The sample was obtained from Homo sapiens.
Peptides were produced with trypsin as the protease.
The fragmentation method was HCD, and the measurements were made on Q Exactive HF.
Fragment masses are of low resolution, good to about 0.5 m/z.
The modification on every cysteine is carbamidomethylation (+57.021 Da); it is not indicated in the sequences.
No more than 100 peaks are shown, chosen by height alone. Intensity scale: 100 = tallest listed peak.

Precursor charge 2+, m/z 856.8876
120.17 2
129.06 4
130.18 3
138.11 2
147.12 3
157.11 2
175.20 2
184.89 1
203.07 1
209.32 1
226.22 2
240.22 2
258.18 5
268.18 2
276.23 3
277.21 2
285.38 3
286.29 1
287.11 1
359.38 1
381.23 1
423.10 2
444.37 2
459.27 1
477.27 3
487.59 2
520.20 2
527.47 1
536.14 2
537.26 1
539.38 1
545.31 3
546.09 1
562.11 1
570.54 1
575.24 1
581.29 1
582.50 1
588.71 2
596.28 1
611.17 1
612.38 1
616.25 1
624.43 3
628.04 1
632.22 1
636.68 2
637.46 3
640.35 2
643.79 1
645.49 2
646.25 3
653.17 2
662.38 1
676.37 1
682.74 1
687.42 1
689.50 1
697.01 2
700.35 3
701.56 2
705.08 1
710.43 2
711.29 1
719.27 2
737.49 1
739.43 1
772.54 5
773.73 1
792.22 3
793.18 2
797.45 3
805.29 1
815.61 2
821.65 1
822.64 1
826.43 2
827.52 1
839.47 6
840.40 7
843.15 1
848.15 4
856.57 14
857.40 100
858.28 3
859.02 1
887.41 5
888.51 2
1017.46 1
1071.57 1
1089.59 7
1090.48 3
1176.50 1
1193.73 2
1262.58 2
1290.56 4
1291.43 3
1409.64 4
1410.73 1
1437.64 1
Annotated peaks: 147.12 is y(1); 276.23 is y(2); 423.10 is y(3); 624.43 is y(5); 739.43 is y(6); 826.43 is y(7); 285.38 is b(2); 570.54 is b(5); 772.54 is b(7); 887.41 is b(8); 1089.59 is b(10); 545.31 is b(10)++; 1176.50 is b(11); 1290.56 is b(12); 1437.64 is b(13); 268.18 is b(2)-NH3; 640.35 is b(6)-NH3; 1071.57 is b(10)-H2O; 848.15 is prec-H2O++; 120.17 is imm F; 773.73 is b(7) M+1; 888.51 is b(8) M+1; 1090.48 is b(10) M+1; 1291.43 is b(12) M+1
Sequences that fit:
1. RKPSTSDDSDSNFEK (99%)
Modified residues: none; Theoretical neutral mass: 1711.7649 Da; Precursor error: -2.5 ppm; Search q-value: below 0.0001; Taxon: Homo sapiens; Measured neutral mass: 1711.761 Da